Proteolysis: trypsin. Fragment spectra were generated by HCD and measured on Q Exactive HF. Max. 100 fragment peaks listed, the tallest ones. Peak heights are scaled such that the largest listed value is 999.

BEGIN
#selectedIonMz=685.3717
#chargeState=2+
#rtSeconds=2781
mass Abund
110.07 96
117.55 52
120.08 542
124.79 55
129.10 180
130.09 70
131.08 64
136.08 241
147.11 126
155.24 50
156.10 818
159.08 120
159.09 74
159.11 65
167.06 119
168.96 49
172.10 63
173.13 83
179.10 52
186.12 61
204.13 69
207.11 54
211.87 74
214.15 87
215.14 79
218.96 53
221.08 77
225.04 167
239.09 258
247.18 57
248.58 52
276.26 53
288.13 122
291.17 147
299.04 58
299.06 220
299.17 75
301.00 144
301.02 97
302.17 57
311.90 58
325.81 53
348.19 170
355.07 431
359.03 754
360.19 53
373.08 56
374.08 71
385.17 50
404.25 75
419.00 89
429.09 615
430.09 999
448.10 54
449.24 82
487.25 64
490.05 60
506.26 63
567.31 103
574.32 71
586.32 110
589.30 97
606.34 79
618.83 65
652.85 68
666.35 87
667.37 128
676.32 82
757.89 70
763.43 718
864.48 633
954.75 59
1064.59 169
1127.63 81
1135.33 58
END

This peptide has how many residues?
Peptide length = 12 residues.

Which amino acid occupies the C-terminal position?
Lysine, i.e. K.

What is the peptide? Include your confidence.
ASFK[+72.0211]TPVYLSGK
Confidence in the match: 90%

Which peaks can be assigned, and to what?
120.08: immonium F, 129.10: y1-H2O, 130.09: y1-NH3, 131.08: a2, 136.08: immonium Y, 147.11: y1, 159.08: b2, 186.12: y2-H2O, 204.13: y2, 288.13: b3-H2O, 291.17: y3, 360.19: int PVY, 404.25: y4, 449.24: int FK[+72.0211]T, 506.26: b4, 567.31: y5, 589.30: b5-H2O, 606.34: y10^2, 763.43: y7, 864.48: y8, 1064.59: y9

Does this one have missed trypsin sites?
None.

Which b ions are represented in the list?
b2 and b4.

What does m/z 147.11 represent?
The ion observed at m/z 147.11 is y1. It represents the last residue (K), charge 1+.

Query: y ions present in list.
y1, y2, y3, y4, y5, y7, y8, y9 and y10.